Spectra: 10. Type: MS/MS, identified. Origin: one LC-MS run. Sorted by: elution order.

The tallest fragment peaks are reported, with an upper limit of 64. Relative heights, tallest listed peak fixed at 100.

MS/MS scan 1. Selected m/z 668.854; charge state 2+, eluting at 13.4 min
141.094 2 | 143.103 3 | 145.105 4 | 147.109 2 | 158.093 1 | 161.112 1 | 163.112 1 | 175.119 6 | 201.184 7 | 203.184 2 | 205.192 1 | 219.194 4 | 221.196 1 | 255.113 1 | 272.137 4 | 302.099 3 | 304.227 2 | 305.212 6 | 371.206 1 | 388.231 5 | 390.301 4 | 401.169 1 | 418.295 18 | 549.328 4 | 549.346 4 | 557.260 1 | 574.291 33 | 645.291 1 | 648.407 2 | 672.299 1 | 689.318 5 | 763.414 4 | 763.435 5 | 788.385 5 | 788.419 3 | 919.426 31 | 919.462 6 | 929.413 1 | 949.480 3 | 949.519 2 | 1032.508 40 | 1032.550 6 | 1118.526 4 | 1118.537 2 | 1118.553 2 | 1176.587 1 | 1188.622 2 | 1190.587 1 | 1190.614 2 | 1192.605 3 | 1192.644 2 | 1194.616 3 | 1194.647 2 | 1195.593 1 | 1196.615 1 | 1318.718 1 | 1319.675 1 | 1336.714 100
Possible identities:
#1 [iTRAQ8plex]-IMVDGEVNR (99%)
Formula: C49[13C]7H97N16[15N]O18S
Explained peaks:
* 158.09 = y1-NH3
* 175.12 = y1
* 272.14 = y2-NH3
* 302.10 = internal-DGE
* 305.21 = intact tag
* 371.21 = y3-NH3
* 388.23 = y3
* 390.30 = a1
* 418.30 = b1
* 557.26 = y5-NH3
* 574.29 = y5
* 648.41 = b3
* 672.30 = y6-NH3
* 689.32 = y6
* 763.44 = b4
* 788.39 = y7
* 919.43 = y8
* 949.48 = b6
* 1336.71 = precursor

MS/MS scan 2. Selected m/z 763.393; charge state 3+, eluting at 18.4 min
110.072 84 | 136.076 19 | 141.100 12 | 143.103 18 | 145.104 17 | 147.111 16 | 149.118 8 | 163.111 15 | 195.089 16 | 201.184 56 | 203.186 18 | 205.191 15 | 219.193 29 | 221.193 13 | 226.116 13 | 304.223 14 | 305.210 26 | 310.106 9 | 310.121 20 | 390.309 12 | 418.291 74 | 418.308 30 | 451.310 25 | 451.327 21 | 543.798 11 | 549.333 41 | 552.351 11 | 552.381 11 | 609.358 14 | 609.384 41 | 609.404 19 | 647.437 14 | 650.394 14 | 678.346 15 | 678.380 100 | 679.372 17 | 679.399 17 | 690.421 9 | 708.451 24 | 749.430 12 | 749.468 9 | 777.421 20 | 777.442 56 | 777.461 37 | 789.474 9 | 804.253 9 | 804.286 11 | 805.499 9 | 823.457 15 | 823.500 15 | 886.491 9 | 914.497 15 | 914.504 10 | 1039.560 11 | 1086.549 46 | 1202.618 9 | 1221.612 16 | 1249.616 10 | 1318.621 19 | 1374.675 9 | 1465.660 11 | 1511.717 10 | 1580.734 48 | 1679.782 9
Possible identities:
#1 [iTRAQ8plex]-LMEVHGDYSEDVGTK[iTRAQ8plex] (99%)
Formula: C85[13C]14H158N24[15N]2O33S
Explained peaks:
* 110.07 = imm. H
* 136.08 = imm. Y
* 195.09 = internal-HG
* 305.21 = intact tag
* 418.29 = b1
* 451.31 = y1
* 549.33 = b2
* 609.38 = y3
* 650.39 = a3
* 678.38 = b3
* 708.45 = y4
* 777.44 = b4
* 914.50 = b5
* 1039.56 = y7
* 1086.55 = b7
* 1202.62 = y8
* 1221.61 = a8
* 1249.62 = b8
* 1318.62 = b9-H2O
* 1374.68 = y10
* 1465.66 = b10
* 1511.72 = y11
* 1580.73 = b11
* 1679.78 = b12

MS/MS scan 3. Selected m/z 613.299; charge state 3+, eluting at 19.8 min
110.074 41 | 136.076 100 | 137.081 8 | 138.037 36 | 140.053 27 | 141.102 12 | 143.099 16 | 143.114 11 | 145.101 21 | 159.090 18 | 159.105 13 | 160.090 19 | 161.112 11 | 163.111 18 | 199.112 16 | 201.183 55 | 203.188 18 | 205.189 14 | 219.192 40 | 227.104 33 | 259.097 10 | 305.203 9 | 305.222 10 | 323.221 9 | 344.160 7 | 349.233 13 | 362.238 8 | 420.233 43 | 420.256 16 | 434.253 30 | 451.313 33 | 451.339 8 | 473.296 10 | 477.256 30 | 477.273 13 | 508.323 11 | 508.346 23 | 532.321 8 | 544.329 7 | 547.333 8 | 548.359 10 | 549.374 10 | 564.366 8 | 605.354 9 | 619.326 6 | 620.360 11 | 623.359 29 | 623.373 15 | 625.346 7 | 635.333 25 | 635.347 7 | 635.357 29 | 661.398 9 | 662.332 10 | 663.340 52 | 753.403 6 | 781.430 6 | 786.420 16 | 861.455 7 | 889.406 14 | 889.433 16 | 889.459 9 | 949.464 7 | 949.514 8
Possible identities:
#1 [iTRAQ8plex]-DGWPEYYDGK[iTRAQ8plex] (99%)
Formula: C71[13C]14H120N18[15N]2O25
Explained peaks:
* 136.08 = imm. Y
* 137.08 = imm. Y M+1
* 159.09 = imm. W
* 420.23 = b1
* 451.31 = y1
* 477.26 = b2
* 508.35 = y2
* 605.35 = y3-H2O
* 623.37 = y3
* 635.35 = a3
* 663.34 = b3
* 786.42 = y4
* 889.43 = b5

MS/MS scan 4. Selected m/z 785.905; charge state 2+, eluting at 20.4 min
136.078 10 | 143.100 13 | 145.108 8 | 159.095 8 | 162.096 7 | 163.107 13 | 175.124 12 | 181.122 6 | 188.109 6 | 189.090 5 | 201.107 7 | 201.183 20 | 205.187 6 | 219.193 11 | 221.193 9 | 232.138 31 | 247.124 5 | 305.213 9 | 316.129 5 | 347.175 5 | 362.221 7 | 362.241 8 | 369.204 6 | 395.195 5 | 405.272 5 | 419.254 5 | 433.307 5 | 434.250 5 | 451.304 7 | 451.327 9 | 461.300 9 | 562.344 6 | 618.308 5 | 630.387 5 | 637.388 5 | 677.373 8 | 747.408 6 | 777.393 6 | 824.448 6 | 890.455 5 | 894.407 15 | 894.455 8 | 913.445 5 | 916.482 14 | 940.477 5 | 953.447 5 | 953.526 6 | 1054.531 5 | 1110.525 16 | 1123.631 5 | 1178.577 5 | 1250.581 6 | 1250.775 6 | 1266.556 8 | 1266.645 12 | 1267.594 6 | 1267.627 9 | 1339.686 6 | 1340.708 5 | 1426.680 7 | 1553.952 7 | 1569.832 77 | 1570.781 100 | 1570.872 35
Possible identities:
#1 [iTRAQ8plex]-GVTDFELGTDGR (99%)
Formula: C60[13C]7H107N18[15N]O24
Explained peaks:
* 232.14 = y2
* 305.21 = intact tag
* 362.24 = b1
* 433.31 = a2
* 461.30 = b2
* 562.34 = b3
* 618.31 = y6
* 677.37 = b4
* 777.39 = precursor-NH3++
* 824.45 = b5
* 1110.53 = y10
* 1339.69 = b10

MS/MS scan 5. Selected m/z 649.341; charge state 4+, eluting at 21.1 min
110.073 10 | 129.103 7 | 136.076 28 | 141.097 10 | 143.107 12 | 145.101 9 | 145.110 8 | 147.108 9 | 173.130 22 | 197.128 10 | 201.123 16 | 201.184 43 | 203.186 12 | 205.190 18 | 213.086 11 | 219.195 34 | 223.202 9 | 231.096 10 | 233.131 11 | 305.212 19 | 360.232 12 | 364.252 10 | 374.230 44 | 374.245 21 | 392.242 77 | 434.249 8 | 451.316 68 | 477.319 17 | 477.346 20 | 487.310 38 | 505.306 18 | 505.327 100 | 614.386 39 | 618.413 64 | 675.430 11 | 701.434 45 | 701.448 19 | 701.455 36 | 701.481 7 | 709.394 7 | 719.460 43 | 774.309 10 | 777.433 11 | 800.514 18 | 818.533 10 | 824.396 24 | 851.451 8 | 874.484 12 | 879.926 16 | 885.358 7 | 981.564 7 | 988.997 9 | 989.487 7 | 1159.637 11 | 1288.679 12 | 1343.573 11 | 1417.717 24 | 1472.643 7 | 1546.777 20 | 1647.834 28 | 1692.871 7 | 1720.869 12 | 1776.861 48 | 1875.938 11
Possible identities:
#1 [iTRAQ8plex]-SIITVETEEEREPYYK[iTRAQ8plex] (99%)
Formula: C102[13C]14H184N26[15N]2O38
Explained peaks:
* 136.08 = imm. Y
* 201.12 = internal-TV
* 213.09 = internal-ET-H2O
* 231.10 = internal-ET
* 305.21 = intact tag
* 364.25 = a1
* 392.24 = b1
* 451.32 = y1
* 487.31 = b2-H2O
* 505.33 = b2
* 614.39 = y2
* 618.41 = b3
* 701.45 = b4-H2O
* 719.46 = b4
* 777.43 = y3
* 800.51 = b5-H2O
* 818.53 = b5
* 824.40 = y10++
* 874.48 = y4
* 879.93 = y11-H2O++
* 989.00 = y13++
* 1159.64 = y6
* 1288.68 = y7
* 1417.72 = y8
* 1546.78 = y9
* 1647.83 = y10
* 1720.87 = b12
* 1776.86 = y11
* 1875.94 = y12

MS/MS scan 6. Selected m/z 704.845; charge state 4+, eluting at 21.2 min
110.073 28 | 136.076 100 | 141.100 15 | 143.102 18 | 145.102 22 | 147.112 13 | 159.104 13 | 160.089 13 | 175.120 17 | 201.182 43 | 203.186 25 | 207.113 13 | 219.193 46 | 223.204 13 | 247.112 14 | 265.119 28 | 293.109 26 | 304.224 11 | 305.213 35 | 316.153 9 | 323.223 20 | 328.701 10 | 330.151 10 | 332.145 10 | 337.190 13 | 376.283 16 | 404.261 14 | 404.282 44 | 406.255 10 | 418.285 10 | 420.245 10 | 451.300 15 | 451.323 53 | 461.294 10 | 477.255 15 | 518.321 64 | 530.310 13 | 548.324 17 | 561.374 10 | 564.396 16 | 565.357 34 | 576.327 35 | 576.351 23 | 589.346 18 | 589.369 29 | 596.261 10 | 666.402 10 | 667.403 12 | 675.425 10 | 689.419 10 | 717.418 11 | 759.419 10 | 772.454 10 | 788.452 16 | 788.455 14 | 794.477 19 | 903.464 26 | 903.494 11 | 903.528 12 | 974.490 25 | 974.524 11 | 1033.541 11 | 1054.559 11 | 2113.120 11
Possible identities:
#1 [iTRAQ8plex]-VNAQADAYEYSVEYDQTNK[iTRAQ8plex] (99%)
Formula: C109[13C]14H186N30[15N]2O43
Explained peaks:
* 136.08 = imm. Y
* 305.21 = intact tag
* 316.15 = internal-SVE
* 376.28 = a1
* 404.28 = b1
* 451.32 = y1
* 518.32 = b2
* 548.32 = y2-NH3
* 561.37 = a3
* 565.36 = y2
* 589.37 = b3
* 666.40 = y3
* 717.42 = b4
* 788.46 = b5
* 794.48 = y4
* 903.49 = b6
* 974.52 = b7
* 1054.56 = y6-H2O

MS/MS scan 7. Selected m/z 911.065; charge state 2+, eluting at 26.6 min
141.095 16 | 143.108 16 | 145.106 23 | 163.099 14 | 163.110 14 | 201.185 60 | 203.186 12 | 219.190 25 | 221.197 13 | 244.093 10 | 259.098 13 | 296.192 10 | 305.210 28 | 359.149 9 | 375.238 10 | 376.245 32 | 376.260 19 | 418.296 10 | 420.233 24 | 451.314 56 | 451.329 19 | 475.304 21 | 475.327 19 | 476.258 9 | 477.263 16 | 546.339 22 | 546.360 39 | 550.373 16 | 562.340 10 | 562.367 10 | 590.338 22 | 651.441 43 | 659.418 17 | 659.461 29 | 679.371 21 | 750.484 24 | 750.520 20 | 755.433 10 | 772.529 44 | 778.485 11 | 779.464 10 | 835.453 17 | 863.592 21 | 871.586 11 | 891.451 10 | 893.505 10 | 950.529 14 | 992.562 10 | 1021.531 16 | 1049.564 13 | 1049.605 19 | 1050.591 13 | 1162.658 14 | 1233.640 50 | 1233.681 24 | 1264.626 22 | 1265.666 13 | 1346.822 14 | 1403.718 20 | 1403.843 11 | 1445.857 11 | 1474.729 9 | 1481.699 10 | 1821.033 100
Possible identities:
#1 [iTRAQ8plex]-AVALIVGDNNVK[iTRAQ8plex] (99%)
Formula: C67[13C]14H141N21[15N]2O23
Explained peaks:
* 376.25 = b1
* 451.31 = y1
* 475.33 = b2
* 546.36 = b3
* 772.53 = b5
* 778.49 = y4
* 871.59 = b6
* 893.51 = y5
* 950.53 = y6
* 1049.61 = y7
* 1162.66 = y8
* 1346.82 = y10
* 1445.86 = y11

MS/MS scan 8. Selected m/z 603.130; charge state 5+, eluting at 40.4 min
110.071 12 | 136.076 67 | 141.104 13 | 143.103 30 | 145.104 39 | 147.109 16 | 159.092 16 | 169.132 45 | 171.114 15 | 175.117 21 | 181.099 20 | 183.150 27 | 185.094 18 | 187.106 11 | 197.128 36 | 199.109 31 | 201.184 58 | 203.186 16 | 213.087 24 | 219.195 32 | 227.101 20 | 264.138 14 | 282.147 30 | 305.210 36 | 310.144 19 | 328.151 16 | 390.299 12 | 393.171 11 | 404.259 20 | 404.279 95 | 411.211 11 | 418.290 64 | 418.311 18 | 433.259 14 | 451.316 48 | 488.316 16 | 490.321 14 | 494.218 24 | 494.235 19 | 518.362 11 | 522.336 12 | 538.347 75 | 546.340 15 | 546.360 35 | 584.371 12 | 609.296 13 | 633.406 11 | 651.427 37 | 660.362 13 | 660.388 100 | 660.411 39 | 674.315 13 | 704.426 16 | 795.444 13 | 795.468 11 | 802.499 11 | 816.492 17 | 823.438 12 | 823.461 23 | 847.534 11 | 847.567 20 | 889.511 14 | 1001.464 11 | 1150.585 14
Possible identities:
#1 [iTRAQ8plex]-LQNYPETPPSPDPTLPIPVLSK[iTRAQ8plex] (90%)
Formula: C125[13C]14H223N31[15N]2O40
Explained peaks:
* 136.08 = imm. Y
* 305.21 = intact tag
* 328.15 = internal-PET
* 390.30 = a1
* 418.29 = b1
* 451.32 = y1
* 494.22 = internal-PPSPD
* 518.36 = a2
* 538.35 = y2
* 546.36 = b2
* 651.43 = y3
* 660.39 = b3
* 823.46 = b4
* 847.57 = y5
* 1150.59 = b7

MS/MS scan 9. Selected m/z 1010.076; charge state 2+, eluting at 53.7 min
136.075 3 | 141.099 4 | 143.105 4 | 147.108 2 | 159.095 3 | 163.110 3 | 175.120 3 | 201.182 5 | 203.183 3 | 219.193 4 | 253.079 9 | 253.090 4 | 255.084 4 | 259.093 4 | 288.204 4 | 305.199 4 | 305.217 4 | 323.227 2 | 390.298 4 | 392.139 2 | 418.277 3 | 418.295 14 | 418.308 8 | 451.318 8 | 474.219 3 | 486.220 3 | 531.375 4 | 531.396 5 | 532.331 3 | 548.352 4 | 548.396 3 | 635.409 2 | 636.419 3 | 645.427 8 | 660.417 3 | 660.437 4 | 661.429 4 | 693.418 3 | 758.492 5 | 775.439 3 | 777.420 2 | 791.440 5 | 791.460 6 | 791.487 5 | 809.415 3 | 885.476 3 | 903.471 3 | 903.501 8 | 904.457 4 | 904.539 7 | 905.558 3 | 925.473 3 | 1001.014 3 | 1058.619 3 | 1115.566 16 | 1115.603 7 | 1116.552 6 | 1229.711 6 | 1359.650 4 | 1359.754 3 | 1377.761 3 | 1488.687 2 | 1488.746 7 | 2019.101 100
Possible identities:
#1 [iTRAQ8plex]-ILEMIPDQSIASELR (99%)
Formula: C81[13C]7H151N22[15N]O28S
Explained peaks:
* 175.12 = y1
* 288.20 = y2
* 390.30 = a1
* 418.30 = b1
* 531.38 = b2
* 660.42 = b3
* 775.44 = y7
* 791.46 = b4
* 885.48 = y8-H2O
* 903.50 = y8
* 904.54 = b5
* 1115.57 = y10
* 1488.75 = y13
* 2019.10 = precursor

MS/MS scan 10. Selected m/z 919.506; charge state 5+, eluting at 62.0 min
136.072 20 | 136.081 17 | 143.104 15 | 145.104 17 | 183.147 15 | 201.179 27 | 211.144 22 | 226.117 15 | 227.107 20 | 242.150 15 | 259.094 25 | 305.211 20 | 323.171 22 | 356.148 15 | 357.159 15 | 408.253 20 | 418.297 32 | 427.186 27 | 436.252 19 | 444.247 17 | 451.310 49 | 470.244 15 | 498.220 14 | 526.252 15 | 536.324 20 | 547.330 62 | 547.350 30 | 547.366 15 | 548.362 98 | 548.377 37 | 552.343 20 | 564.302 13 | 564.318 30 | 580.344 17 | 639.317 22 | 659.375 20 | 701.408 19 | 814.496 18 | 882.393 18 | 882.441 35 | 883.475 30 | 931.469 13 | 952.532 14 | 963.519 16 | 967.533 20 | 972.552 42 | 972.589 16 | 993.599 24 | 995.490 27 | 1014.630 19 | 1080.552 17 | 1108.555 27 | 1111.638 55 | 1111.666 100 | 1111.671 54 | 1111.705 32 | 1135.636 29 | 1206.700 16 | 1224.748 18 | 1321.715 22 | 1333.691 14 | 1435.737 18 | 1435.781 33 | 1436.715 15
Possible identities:
#1 [iTRAQ8plex]-IEPGLSAYADNPEEAAESLIPLLDEAQDIIPPQLQPK[iTRAQ8plex] (90%)
Formula: C192[13C]14H330N48[15N]2O67
Explained peaks:
* 305.21 = intact tag
* 323.17 = internal-PPQ
* 418.30 = b1
* 436.25 = internal-IPPQ
* 451.31 = y1
* 498.22 = internal-PEEAA
* 547.33 = b2
* 548.38 = y2
* 701.41 = b4
* 814.50 = b5
* 972.55 = b7
* 1014.63 = y6
* 1111.67 = y7
* 1135.64 = b8
* 1224.75 = y8
* 1321.72 = b10
* 1435.74 = b11

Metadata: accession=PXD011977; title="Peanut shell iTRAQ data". Taxonomy: Arachis hypogaea. Conditions of this sample: run type: fraction series; material: shell; extract: high-pH reversed-phase peptide fraction; itraq channels: mixed treatment conditions. The proteins were cleaved with trypsin. Which instrument? TripleTOF 5600.